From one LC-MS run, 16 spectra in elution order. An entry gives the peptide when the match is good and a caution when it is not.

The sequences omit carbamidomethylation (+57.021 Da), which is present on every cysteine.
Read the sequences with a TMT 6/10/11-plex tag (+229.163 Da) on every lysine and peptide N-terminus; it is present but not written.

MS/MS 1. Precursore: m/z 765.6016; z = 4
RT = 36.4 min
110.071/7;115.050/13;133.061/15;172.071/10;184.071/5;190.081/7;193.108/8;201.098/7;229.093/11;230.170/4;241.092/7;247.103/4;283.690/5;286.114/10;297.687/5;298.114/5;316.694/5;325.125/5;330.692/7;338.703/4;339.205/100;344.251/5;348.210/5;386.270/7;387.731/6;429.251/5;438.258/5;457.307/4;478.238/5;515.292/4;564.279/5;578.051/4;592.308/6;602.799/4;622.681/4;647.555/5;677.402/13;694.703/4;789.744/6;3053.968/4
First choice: RAHT[+79.9663]PTPGIYM[+15.9949]GRPTHSGGGGGGGGGGGGGGG
Estimated probability: 85%
Runners-up: n/a
Explained peaks:
110.071/7 (Imm-H);115.050/13 (y2-H2O);133.061/15 (y2);172.071/10 (y3-H2O);184.071/5 (?);190.081/7 (y3);193.108/8 (?);201.098/7 (?);229.093/11 (y4-H2O);230.170/4 (tag ion);241.092/7 (?);247.103/4 (y4);283.690/5 (?);286.114/10 (?);297.687/5 (b3 2+);298.114/5 (?);316.694/5 (?);325.125/5 (?);330.692/7 (?);338.703/4 (?);339.205/100 (b4-H3PO4 2+);344.251/5 (?);348.210/5 (?);386.270/7 (b1);387.731/6 (b5-H3PO4 2+);429.251/5 (?);438.258/5 (b6-H3PO4 2+);457.307/4 (b2);478.238/5 (b6-H2O 2+);515.292/4 (b8-H3PO4 2+);564.279/5 (b8 2+);578.051/4 (?);592.308/6 (?);602.799/4 (?);622.681/4 (?);647.555/5 (?);677.402/13 (b4-H3PO4);694.703/4 (?);789.744/6 (?);3053.968/4 (?)

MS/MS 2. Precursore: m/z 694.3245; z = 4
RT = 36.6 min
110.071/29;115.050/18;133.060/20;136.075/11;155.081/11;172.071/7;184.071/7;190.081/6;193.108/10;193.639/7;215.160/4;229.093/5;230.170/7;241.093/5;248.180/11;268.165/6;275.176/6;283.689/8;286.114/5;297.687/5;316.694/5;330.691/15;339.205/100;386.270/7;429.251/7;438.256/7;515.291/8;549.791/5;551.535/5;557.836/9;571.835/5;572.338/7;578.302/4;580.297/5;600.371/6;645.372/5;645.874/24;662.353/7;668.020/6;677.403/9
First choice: RAHT[+79.9663]PTPGIYM[+15.9949]GRPTHSGGGGGGGGGG
Estimated probability: 25%
Runners-up: n/a
Explained peaks:
110.071/29 (Imm-H);115.050/18 (y2-H2O);133.060/20 (y2);136.075/11 (Imm-Y);155.081/11 (internal-PG);172.071/7 (y3-H2O);184.071/7 (?);190.081/6 (y3);193.108/10 (?);193.639/7 (b1 2+);215.160/4 (?);229.093/5 (y4-H2O);230.170/7 (tag ion);241.093/5 (?);248.180/11 (?);268.165/6 (internal-PGI);275.176/6 (?);283.689/8 (?);286.114/5 (?);297.687/5 (b3 2+);316.694/5 (?);330.691/15 (?);339.205/100 (b4-H3PO4 2+);386.270/7 (b1);429.251/7 (?);438.256/7 (b6-H3PO4 2+);515.291/8 (b8-H3PO4 2+);549.791/5 (?);551.535/5 (?);557.836/9 (?);571.835/5 (b9-H3PO4 2+);572.338/7 (b9-H3PO4 2+ 13C);578.302/4 (?);580.297/5 (?);600.371/6 (?);645.372/5 (?);645.874/24 (?);662.353/7 (?);668.020/6 (?);677.403/9 (b4-H3PO4)

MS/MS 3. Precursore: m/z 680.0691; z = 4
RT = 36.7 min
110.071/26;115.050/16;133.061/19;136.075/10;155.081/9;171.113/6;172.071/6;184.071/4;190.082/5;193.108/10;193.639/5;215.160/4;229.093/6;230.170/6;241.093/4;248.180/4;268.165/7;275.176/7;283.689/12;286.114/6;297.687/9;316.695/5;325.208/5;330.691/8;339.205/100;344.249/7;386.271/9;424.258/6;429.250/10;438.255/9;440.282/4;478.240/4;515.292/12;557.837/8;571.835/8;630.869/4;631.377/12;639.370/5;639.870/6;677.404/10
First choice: RAHT[+79.9663]PTPGIYM[+15.9949]GRPTHSGGGGGGGGG
Estimated probability: 35%
Runners-up: n/a
Explained peaks:
110.071/26 (Imm-H);115.050/16 (y2-H2O);133.061/19 (y2);136.075/10 (Imm-Y);155.081/9 (internal-PG);171.113/6 (internal-GI);172.071/6 (y3-H2O);184.071/4 (?);190.082/5 (y3);193.108/10 (?);193.639/5 (b1 2+);215.160/4 (?);229.093/6 (y4-H2O);230.170/6 (tag ion);241.093/4 (?);248.180/4 (?);268.165/7 (internal-PGI);275.176/7 (?);283.689/12 (?);286.114/6 (?);297.687/9 (b3 2+);316.695/5 (?);325.208/5 (?);330.691/8 (?);339.205/100 (b4-H3PO4 2+);344.249/7 (?);386.271/9 (b1);424.258/6 (?);429.250/10 (?);438.255/9 (b6-H3PO4 2+);440.282/4 (b2-NH3);478.240/4 (b6-H2O 2+);515.292/12 (b8-H3PO4 2+);557.837/8 (?);571.835/8 (b9-H3PO4 2+);630.869/4 (?);631.377/12 (?);639.370/5 (?);639.870/6 (?);677.404/10 (b4-H3PO4)

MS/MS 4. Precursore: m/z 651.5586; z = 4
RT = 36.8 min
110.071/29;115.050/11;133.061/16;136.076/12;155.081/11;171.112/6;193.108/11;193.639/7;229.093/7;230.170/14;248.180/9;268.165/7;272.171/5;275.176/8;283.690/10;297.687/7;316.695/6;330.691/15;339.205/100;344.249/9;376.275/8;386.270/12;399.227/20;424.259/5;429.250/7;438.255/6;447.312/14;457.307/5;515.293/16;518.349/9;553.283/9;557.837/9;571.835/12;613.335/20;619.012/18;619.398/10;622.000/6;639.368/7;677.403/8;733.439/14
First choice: no peptide assigned

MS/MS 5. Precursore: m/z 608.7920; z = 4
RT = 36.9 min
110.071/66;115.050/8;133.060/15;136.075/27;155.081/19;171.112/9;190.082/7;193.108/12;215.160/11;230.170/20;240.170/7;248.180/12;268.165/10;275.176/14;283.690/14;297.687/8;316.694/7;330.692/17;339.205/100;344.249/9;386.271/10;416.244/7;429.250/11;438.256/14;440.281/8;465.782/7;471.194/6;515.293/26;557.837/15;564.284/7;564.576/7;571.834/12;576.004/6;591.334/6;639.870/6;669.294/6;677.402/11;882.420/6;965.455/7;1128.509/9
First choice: RAHT[+79.9663]PTPGIYM[+15.9949]GRPTHSGGGG
Estimated probability: 80%
Runners-up: n/a
Explained peaks:
110.071/66 (Imm-H);115.050/8 (y2-H2O);133.060/15 (y2);136.075/27 (Imm-Y);155.081/19 (internal-PG);171.112/9 (internal-GI);190.082/7 (y3);193.108/12 (?);215.160/11 (?);230.170/20 (tag ion);240.170/7 (?);248.180/12 (?);268.165/10 (internal-PGI);275.176/14 (?);283.690/14 (?);297.687/8 (b3 2+);316.694/7 (?);330.692/17 (?);339.205/100 (b4-H3PO4 2+);344.249/9 (?);386.271/10 (b1);416.244/7 (?);429.250/11 (?);438.256/14 (b6-H3PO4 2+);440.281/8 (b2-NH3);465.782/7 (?);471.194/6 (y6);515.293/26 (b8-H3PO4 2+);557.837/15 (?);564.284/7 (b8 2+);564.576/7 (?);571.834/12 (b9-H3PO4 2+);576.004/6 (?);591.334/6 (?);639.870/6 (?);669.294/6 (y8);677.402/11 (b4-H3PO4);882.420/6 (y10);965.455/7 (y11-CH4SO);1128.509/9 (y12-CH4SO)

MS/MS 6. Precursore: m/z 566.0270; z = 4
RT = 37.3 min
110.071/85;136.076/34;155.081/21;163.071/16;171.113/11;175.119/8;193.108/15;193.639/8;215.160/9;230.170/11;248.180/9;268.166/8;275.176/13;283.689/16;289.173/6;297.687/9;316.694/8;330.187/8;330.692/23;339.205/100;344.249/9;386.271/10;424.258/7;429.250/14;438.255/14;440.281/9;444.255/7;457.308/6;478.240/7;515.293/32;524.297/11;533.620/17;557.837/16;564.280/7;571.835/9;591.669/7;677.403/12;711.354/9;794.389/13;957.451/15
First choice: RAHT[+79.9663]PTPGIYM[+15.9949]GRPTHSG
Estimated probability: 50%
Runners-up: n/a
Explained peaks:
110.071/85 (Imm-H);136.076/34 (Imm-Y);155.081/21 (internal-PG);163.071/16 (y2);171.113/11 (internal-GI);175.119/8 (?);193.108/15 (?);193.639/8 (b1 2+);215.160/9 (?);230.170/11 (tag ion);248.180/9 (?);268.166/8 (internal-PGI);275.176/13 (?);283.689/16 (?);289.173/6 (b3-NH3 2+);297.687/9 (b3 2+);316.694/8 (?);330.187/8 (?);330.692/23 (?);339.205/100 (b4-H3PO4 2+);344.249/9 (?);386.271/10 (b1);424.258/7 (?);429.250/14 (?);438.255/14 (b6-H3PO4 2+);440.281/9 (b2-NH3);444.255/7 (?);457.308/6 (b2);478.240/7 (b6-H2O 2+);515.293/32 (b8-H3PO4 2+);524.297/11 (?);533.620/17 (?);557.837/16 (?);564.280/7 (b8 2+);571.835/9 (b9-H3PO4 2+);591.669/7 (?);677.403/12 (b4-H3PO4);711.354/9 (y7);794.389/13 (y8-CH4SO);957.451/15 (y9-CH4SO)

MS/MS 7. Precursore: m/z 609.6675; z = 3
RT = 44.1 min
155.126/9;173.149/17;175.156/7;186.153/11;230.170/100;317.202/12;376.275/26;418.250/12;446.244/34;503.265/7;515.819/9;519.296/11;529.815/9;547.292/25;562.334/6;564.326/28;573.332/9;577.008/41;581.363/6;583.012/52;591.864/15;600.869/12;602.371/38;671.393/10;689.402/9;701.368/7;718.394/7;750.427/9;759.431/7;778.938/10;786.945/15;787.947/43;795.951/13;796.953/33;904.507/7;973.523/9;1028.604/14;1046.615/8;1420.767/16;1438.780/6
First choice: SETPGKS[+79.9663]PEK
Estimated probability: 99%
Runners-up: n/a
Explained peaks:
155.126/9 (?);173.149/17 (?);175.156/7 (?);186.153/11 (?);230.170/100 (tag ion);317.202/12 (b1);376.275/26 (y1);418.250/12 (a2);446.244/34 (b2);503.265/7 (?);515.819/9 (?);519.296/11 (a3);529.815/9 (b6 2+);547.292/25 (b3);562.334/6 (?);564.326/28 (b7-H3PO4 2+);573.332/9 (?);577.008/41 (precursor-H3PO4 3+);581.363/6 (?);583.012/52 (?);591.864/15 (y7-H3PO4 2+);600.869/12 (?);602.371/38 (y3);671.393/10 (y4-H3PO4);689.402/9 (?);701.368/7 (b5);718.394/7 (?);750.427/9 (?);759.431/7 (?);778.938/10 (?);786.945/15 (?);787.947/43 (?);795.951/13 (?);796.953/33 (?);904.507/7 (?);973.523/9 (?);1028.604/14 (?);1046.615/8 (?);1420.767/16 (?);1438.780/6 (?)

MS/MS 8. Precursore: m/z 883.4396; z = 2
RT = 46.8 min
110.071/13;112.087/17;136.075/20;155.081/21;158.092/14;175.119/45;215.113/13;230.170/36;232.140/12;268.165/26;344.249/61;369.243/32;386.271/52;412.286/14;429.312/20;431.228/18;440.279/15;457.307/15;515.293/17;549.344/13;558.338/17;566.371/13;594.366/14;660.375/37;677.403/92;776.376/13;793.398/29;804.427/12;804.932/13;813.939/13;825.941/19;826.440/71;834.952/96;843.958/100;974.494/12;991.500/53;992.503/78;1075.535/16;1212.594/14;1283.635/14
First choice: RAHT[+79.9663]PTPGIYMGR
Estimated probability: 99%
Runners-up: n/a
Explained peaks:
110.071/13 (Imm-H);112.087/17 (Imm-R-NH3);136.075/20 (Imm-Y);155.081/21 (?);158.092/14 (y1-NH3);175.119/45 (y1);215.113/13 (y2-NH3);230.170/36 (tag ion);232.140/12 (y2);268.165/26 (internal-PGI);344.249/61 (?);369.243/32 (?);386.271/52 (b1);412.286/14 (?);429.312/20 (a2);431.228/18 (internal-PGIY);440.279/15 (b2-NH3);457.307/15 (b2);515.293/17 (b8-H3PO4 2+);549.344/13 (?);558.338/17 (?);566.371/13 (a3);594.366/14 (b3);660.375/37 (?);677.403/92 (b4-H3PO4);776.376/13 (y7-NH3);793.398/29 (y7);804.427/12 (?);804.932/13 (?);813.939/13 (?);825.941/19 (?);826.440/71 (?);834.952/96 (?);843.958/100 (?);974.494/12 (?);991.500/53 (y9);992.503/78 (?);1075.535/16 (?);1212.594/14 (?);1283.635/14 (?)

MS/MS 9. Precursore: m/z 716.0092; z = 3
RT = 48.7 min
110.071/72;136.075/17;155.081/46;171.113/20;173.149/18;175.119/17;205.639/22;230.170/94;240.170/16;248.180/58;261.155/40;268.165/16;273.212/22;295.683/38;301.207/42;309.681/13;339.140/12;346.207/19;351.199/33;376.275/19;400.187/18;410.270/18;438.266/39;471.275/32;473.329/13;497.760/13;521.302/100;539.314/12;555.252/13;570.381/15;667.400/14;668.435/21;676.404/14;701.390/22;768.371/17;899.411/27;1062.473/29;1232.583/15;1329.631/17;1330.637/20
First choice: AHT[+79.9663]PTPGIYMGRPTHSGG
Estimated probability: 80%
Runners-up: AHTPT[+79.9663]PGIYMGRPTHSGG, probability 15%
Explained peaks under the best match:
110.071/72 (Imm-H);136.075/17 (Imm-Y);155.081/46 (internal-PG);171.113/20 (internal-GI);173.149/18 (?);175.119/17 (?);205.639/22 (?);230.170/94 (tag ion);240.170/16 (?);248.180/58 (?);261.155/40 (b3-H3PO4 2+);268.165/16 (internal-PGI);273.212/22 (a1);295.683/38 (?);301.207/42 (b1);309.681/13 (b4-H3PO4 2+);339.140/12 (y4-H2O);346.207/19 (?);351.199/33 (?);376.275/19 (?);400.187/18 (b5-H2O 2+);410.270/18 (a2);438.266/39 (b2);471.275/32 (?);473.329/13 (?);497.760/13 (?);521.302/100 (b3-H3PO4);539.314/12 (?);555.252/13 (y6);570.381/15 (?);667.400/14 (?);668.435/21 (?);676.404/14 (?);701.390/22 (?);768.371/17 (y8);899.411/27 (y9);1062.473/29 (y10);1232.583/15 (y12);1329.631/17 (y13);1330.637/20 (y13 13C)

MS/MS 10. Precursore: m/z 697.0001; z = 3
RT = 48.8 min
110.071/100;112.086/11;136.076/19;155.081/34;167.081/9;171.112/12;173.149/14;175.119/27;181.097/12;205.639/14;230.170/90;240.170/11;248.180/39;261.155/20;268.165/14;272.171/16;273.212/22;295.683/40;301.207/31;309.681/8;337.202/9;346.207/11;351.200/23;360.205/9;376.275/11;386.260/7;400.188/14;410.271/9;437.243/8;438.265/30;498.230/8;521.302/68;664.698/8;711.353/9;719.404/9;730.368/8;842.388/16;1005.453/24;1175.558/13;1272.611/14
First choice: AHT[+79.9663]PTPGIYMGRPTHSG
Estimated probability: 99%
Runners-up: n/a
Explained peaks:
110.071/100 (Imm-H);112.086/11 (Imm-R-NH3);136.076/19 (Imm-Y);155.081/34 (internal-PG);167.081/9 (?);171.112/12 (internal-GI);173.149/14 (?);175.119/27 (?);181.097/12 (?);205.639/14 (?);230.170/90 (tag ion);240.170/11 (?);248.180/39 (?);261.155/20 (b3-H3PO4 2+);268.165/14 (internal-PGI);272.171/16 (?);273.212/22 (a1);295.683/40 (?);301.207/31 (b1);309.681/8 (b4-H3PO4 2+);337.202/9 (?);346.207/11 (?);351.200/23 (?);360.205/9 (b5-H3PO4 2+);376.275/11 (?);386.260/7 (?);400.188/14 (b5-H2O 2+);410.271/9 (a2);437.243/8 (b7-H3PO4 2+);438.265/30 (b2);498.230/8 (y5);521.302/68 (b3-H3PO4);664.698/8 (?);711.353/9 (y7);719.404/9 (b5-H3PO4);730.368/8 (?);842.388/16 (y8);1005.453/24 (y9);1175.558/13 (y11);1272.611/14 (y12)

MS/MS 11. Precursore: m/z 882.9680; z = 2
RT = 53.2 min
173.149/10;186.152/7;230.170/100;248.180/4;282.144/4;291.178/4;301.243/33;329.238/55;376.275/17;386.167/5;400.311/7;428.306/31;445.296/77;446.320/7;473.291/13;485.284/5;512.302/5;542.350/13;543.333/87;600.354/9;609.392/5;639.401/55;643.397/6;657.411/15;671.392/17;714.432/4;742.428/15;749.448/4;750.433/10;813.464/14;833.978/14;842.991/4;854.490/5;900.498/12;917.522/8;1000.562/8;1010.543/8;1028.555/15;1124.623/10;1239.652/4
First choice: VVN[+0.9840]GAAAS[+79.9663]QPPSK
Estimated probability: 75%
Runners-up: n/a
Explained peaks:
173.149/10 (?);186.152/7 (?);230.170/100 (tag ion);248.180/4 (?);282.144/4 (internal-PPS);291.178/4 (?);301.243/33 (a1);329.238/55 (b1);376.275/17 (y1);386.167/5 (?);400.311/7 (a2);428.306/31 (b2);445.296/77 (y2-H2O);446.320/7 (?);473.291/13 (?);485.284/5 (?);512.302/5 (?);542.350/13 (y3-H2O);543.333/87 (b3);600.354/9 (b4);609.392/5 (?);639.401/55 (y4-H2O);643.397/6 (a5);657.411/15 (y4);671.392/17 (b5);714.432/4 (a6);742.428/15 (b6);749.448/4 (?);750.433/10 (?);813.464/14 (b7);833.978/14 (precursor-H3PO4 2+);842.991/4 (?);854.490/5 (y6-H3PO4);900.498/12 (?);917.522/8 (?);1000.562/8 (?);1010.543/8 (b9-H3PO4);1028.555/15 (?);1124.623/10 (y10-H3PO4);1239.652/4 (y11-H3PO4)

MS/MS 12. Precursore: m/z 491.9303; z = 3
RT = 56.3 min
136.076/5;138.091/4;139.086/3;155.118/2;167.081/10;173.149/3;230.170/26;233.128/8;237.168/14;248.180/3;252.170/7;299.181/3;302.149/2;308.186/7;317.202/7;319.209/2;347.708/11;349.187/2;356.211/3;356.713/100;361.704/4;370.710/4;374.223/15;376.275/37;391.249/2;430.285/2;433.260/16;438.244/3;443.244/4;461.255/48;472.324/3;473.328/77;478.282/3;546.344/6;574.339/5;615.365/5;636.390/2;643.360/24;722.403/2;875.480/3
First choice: SGSIS[+79.9663]PYPK
Estimated probability: 99%
Runners-up: n/a
Explained peaks:
136.076/5 (Imm-Y);138.091/4 (?);139.086/3 (?);155.118/2 (?);167.081/10 (?);173.149/3 (?);230.170/26 (tag ion);233.128/8 (?);237.168/14 (y2 2+);248.180/3 (?);252.170/7 (?);299.181/3 (?);302.149/2 (?);308.186/7 (?);317.202/7 (b1);319.209/2 (?);347.708/11 (?);349.187/2 (?);356.211/3 (b2-H2O);356.713/100 (?);361.704/4 (?);370.710/4 (?);374.223/15 (b2);376.275/37 (y1);391.249/2 (?);430.285/2 (?);433.260/16 (a3);438.244/3 (?);443.244/4 (b3-H2O);461.255/48 (b3);472.324/3 (?);473.328/77 (y2);478.282/3 (?);546.344/6 (a4);574.339/5 (b4);615.365/5 (?);636.390/2 (y3);643.360/24 (b5-H3PO4);722.403/2 (?);875.480/3 (?)

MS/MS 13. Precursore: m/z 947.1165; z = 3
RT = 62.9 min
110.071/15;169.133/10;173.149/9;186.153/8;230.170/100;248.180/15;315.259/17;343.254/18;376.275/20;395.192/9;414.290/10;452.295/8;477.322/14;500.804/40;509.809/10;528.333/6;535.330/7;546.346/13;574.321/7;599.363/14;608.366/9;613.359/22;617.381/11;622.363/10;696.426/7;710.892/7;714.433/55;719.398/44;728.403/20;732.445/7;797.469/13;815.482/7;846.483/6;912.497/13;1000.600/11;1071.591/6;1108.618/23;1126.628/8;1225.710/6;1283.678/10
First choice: IACKS[+79.9663]PQPDPVDT[+79.9663]PAS[+79.9663]TK
Estimated probability: 85%
Runners-up: n/a
Explained peaks:
110.071/15 (?);169.133/10 (?);173.149/9 (?);186.153/8 (?);230.170/100 (tag ion);248.180/15 (?);315.259/17 (a1);343.254/18 (b1);376.275/20 (y1);395.192/9 (?);414.290/10 (b2);452.295/8 (?);477.322/14 (y2);500.804/40 (b5-H3PO4 2+);509.809/10 (?);528.333/6 (?);535.330/7 (?);546.346/13 (y3-H3PO4);574.321/7 (b3);599.363/14 (?);608.366/9 (?);613.359/22 (b7-H3PO4 2+);617.381/11 (y4-H3PO4);622.363/10 (?);696.426/7 (?);710.892/7 (?);714.433/55 (y5-H3PO4);719.398/44 (b9-H3PO4 2+);728.403/20 (?);732.445/7 (?);797.469/13 (?);815.482/7 (?);846.483/6 (?);912.497/13 (?);1000.600/11 (b5-H3PO4);1071.591/6 (?);1108.618/23 (?);1126.628/8 (?);1225.710/6 (b7-H3PO4);1283.678/10 (?)

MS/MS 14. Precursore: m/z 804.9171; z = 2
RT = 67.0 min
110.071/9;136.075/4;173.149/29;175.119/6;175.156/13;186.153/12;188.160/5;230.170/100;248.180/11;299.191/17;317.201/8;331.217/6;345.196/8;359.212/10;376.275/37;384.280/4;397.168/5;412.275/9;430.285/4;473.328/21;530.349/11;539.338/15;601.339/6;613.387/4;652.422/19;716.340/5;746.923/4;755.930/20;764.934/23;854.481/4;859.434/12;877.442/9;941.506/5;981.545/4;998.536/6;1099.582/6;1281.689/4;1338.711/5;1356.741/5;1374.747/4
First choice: S[+79.9663]LTGSSDLYK
Estimated probability: 95%
Runners-up: n/a
Explained peaks:
110.071/9 (?);136.075/4 (Imm-Y);173.149/29 (?);175.119/6 (?);175.156/13 (?);186.153/12 (?);188.160/5 (?);230.170/100 (tag ion);248.180/11 (?);299.191/17 (?);317.201/8 (?);331.217/6 (?);345.196/8 (?);359.212/10 (?);376.275/37 (y1);384.280/4 (?);397.168/5 (b1);412.275/9 (b2-H3PO4);430.285/4 (?);473.328/21 (?);530.349/11 (?);539.338/15 (y2);601.339/6 (?);613.387/4 (?);652.422/19 (y3);716.340/5 (?);746.923/4 (?);755.930/20 (precursor-H3PO4 2+);764.934/23 (?);854.481/4 (y5);859.434/12 (b7-H3PO4);877.442/9 (?);941.506/5 (y6);981.545/4 (?);998.536/6 (y7);1099.582/6 (y8);1281.689/4 (?);1338.711/5 (?);1356.741/5 (?);1374.747/4 (?)

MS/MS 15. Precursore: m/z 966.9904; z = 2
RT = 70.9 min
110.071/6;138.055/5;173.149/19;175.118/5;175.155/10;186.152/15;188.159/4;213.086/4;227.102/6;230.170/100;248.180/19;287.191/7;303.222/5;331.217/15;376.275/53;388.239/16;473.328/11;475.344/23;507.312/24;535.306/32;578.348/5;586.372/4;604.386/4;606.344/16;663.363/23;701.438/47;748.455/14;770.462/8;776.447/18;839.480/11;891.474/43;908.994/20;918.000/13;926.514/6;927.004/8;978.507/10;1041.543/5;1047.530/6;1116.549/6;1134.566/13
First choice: TGFAGIDSSS[+79.9663]PEVK
Estimated probability: 85%
Runners-up: TGFAGIDSS[+79.9663]SPEVK, probability 10%
Explained peaks under the best match:
110.071/6 (?);138.055/5 (?);173.149/19 (?);175.118/5 (?);175.155/10 (?);186.152/15 (?);188.159/4 (?);213.086/4 (?);227.102/6 (internal-PE);230.170/100 (tag ion);248.180/19 (?);287.191/7 (?);303.222/5 (a1);331.217/15 (b1);376.275/53 (y1);388.239/16 (b2);473.328/11 (?);475.344/23 (y2);507.312/24 (a3);535.306/32 (b3);578.348/5 (a4);586.372/4 (y3-H2O);604.386/4 (y3);606.344/16 (b4);663.363/23 (b5);701.438/47 (y4);748.455/14 (a6);770.462/8 (y5-H3PO4);776.447/18 (b6);839.480/11 (?);891.474/43 (b7);908.994/20 (?);918.000/13 (precursor-H3PO4 2+);926.514/6 (?);927.004/8 (?);978.507/10 (b8);1041.543/5 (?);1047.530/6 (b9-H2O);1116.549/6 (?);1134.566/13 (b10-H3PO4)

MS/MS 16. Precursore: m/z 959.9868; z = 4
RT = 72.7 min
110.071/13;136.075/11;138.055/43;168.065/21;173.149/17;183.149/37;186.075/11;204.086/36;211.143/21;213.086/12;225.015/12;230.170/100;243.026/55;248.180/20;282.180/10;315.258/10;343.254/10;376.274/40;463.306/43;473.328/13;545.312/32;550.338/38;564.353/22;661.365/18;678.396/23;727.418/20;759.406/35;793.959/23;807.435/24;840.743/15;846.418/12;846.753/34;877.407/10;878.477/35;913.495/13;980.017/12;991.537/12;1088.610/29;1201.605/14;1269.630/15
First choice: LSDVDANTAIKHEEQS[+79.9663]NEDIPIAEQSSK via the M+1 peak
Estimated probability: 65%
Runners-up: LSDVDANTAIKHEEQS[+79.9663]N[+0.9840]EDIPIAEQSSK, probability 15%
Explained peaks under the best match:
110.071/13 (Imm-H);136.075/11 (?);138.055/43 (?);168.065/21 (?);173.149/17 (?);183.149/37 (internal-IP-CO);186.075/11 (?);204.086/36 (?);211.143/21 (internal-IP);213.086/12 (?);225.015/12 (?);230.170/100 (tag ion);243.026/55 (?);248.180/20 (?);282.180/10 (internal-PIA);315.258/10 (a1);343.254/10 (b1);376.274/40 (y1);463.306/43 (y2);473.328/13 (?);545.312/32 (b3);550.338/38 (y3);564.353/22 (?);661.365/18 (?);678.396/23 (y4);727.418/20 (?);759.406/35 (b5);793.959/23 (b11 2+);807.435/24 (y5);840.743/15 (b18 3+);846.418/12 (?);846.753/34 (?);877.407/10 (?);878.477/35 (y6);913.495/13 (?);980.017/12 (?);991.537/12 (b14 2+);1088.610/29 (y8);1201.605/14 (?);1269.630/15 (?)

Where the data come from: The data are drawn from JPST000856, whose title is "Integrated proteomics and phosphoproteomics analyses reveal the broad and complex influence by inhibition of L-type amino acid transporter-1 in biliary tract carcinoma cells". Organism(s): Homo sapiens. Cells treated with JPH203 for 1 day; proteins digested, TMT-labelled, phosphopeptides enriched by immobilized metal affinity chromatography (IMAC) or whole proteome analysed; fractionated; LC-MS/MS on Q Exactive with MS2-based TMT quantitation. Conditions of this sample: strain: HuCCT1; material: biliary tract cancer cells; extract: IMAC phosphopeptide enrichment. Protease for the digest: trypsin. The spectra were recorded on Q Exactive.